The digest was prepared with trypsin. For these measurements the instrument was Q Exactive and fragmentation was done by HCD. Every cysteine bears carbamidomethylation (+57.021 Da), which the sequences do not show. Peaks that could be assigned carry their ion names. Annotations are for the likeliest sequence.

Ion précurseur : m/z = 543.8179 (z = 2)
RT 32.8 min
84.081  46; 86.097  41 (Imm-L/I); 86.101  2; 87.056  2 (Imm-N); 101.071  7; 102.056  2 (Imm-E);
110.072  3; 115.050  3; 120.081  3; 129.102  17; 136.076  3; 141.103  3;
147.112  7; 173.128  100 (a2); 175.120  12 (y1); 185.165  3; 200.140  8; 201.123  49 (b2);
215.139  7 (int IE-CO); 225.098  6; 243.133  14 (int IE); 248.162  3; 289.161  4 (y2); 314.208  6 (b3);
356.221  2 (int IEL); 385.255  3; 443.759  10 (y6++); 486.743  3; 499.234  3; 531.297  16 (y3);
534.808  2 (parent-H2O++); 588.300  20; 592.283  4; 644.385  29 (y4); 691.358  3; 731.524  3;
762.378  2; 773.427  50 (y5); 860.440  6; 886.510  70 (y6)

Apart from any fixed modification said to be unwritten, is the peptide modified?
Yes. Modification(s): a diglycine remnant of ubiquitin on K6.

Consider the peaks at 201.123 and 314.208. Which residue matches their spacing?
The spacing comes out at 113.085. That corresponds to leucine or isoleucine (L/I), residue mass 113.084.

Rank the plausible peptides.
- TVIELK[GG]NR (0.99)

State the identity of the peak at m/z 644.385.
Ion y4 is the peak at m/z 644.385: the last 4 residues (LKNR), charge 1+.

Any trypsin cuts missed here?
The peptide contains none.

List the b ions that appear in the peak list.
b2 and b3.